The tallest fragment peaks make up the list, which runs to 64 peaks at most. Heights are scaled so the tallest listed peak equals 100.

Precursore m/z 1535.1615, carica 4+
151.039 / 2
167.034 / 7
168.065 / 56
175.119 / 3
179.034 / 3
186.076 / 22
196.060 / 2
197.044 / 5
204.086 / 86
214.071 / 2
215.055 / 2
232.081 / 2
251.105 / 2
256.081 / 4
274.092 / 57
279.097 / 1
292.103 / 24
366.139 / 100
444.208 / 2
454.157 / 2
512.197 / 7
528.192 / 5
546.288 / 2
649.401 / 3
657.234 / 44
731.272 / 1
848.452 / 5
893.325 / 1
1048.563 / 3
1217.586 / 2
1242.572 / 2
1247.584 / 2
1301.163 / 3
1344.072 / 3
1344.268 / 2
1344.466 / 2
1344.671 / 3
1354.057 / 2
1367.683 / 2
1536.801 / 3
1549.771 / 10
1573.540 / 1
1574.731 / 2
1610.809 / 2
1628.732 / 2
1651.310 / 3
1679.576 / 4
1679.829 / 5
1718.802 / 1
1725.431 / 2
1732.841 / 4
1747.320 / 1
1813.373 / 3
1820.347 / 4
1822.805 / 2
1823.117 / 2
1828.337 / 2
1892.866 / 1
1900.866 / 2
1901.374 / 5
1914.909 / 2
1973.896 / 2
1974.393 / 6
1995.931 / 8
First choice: unidentified

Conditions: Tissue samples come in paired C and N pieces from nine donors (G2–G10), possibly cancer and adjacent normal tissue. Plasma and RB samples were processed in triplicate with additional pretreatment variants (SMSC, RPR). Proteins were subjected to digestion with trypsin. The spectra were recorded with HCD fragmentation.